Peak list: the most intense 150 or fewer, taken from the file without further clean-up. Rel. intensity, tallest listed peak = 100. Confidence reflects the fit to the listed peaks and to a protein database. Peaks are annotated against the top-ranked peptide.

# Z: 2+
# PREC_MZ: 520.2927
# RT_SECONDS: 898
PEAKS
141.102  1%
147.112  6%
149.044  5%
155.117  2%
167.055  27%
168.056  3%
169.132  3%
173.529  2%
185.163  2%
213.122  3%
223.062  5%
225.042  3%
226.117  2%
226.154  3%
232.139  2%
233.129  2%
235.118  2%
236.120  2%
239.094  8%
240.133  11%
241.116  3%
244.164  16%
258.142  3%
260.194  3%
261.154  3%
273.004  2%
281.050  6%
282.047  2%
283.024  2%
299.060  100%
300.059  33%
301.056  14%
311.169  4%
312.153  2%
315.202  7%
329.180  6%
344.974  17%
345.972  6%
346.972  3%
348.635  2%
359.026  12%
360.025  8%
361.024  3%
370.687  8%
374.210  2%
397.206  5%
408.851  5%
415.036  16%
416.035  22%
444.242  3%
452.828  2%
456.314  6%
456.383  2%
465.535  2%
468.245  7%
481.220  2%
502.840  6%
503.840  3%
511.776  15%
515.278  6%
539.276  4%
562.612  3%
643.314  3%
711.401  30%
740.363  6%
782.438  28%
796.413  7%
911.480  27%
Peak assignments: 147.112: y1; 226.154: y2-H2O; 240.133: b2-H2O; 241.116: b2-NH3; 244.164: y2; 258.142: b2; 311.169: b3-H2O; 312.153: b3-NH3; 315.202: y3; 329.180: b3; 397.206: int EAPV; 444.242: y4; 468.245: int PVAEA; 511.776: prec-NH3^2+; 515.278: y5; 711.401: y7; 782.438: y8; 796.413: b8; 911.480: y9
Best candidate: KEAPVAEAPK 99%
Theoretical neutral mass: 1038.5710 Da
Bonds covered: 8 of 9
Species: Arabidopsis thaliana
Measured neutral mass: 1038.571 Da

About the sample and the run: The sample material stems from Arabidopsis thaliana. Recorded for this sample: strain: PSB-D cell culture; material: cell suspension culture cells. Protease used: trypsin. Spectrometer: Q Exactive.